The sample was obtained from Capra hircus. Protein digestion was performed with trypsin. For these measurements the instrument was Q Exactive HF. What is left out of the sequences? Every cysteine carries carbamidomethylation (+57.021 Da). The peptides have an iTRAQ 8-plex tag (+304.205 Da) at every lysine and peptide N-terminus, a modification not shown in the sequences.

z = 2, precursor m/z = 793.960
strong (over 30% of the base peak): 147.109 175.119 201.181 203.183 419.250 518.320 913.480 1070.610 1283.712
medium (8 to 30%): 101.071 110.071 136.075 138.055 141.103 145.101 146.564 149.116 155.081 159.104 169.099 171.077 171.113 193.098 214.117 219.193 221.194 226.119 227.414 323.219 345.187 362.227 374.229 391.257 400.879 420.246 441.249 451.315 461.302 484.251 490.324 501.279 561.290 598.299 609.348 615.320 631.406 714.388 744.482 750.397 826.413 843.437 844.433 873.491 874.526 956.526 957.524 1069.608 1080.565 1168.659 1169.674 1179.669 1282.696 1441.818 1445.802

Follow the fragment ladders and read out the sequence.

The precursor is at m/z 793.960, its charge is 2+, and its neutral mass is 1585.905 Da.

From a start of water plus a proton (19.018), the y ions read from the C-terminal end:
y1 175.119: +156.101 = R
y 501.279: +326.160 = a gap, not read here
y 615.320: +114.041 = N
y 714.388: +99.068 = V
y 843.437: +129.049 = E
y 956.526: +113.089 = L/I
y 1069.608: +113.082 = L/I
y 1168.659: +99.051 = V
How far from the last y ion to MH+? 418.25 = N with the terminal +304.21

b-ion series, N-terminus onward, starting at 1.007 (a proton):
b1 419.250: +418.243 = N with the terminal +304.21
b2 518.320: +99.070 = V
b3 631.406: +113.086 = L/I
b4 744.482: +113.076 = L/I

Partial sequence: NVLLEVN{326.160}R. L = Leu or Ile.

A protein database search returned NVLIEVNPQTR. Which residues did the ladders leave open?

- PQT: calculated 326.159, observed 326.160
The whole peptide comes to 1585.909 Da, against 1585.905 measured.

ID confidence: 99%
Labelled peaks:
- 419.25: b1+
- 175.12: y1+
- 518.32: b2+
- 484.25: y4-NH3+
- 490.32: a2+
- 501.28: y4+
- 631.41: b3+
- 714.39: y6+
- 843.44: y7+
- 1069.61: y9+
- 1168.66: y10+
- 101.07: imm Q
- 598.30: y5-NH3+
- 956.53: y8+
- 615.32: y5+
- 744.48: b4+
- 826.41: y7-NH3+
- 391.26: a1+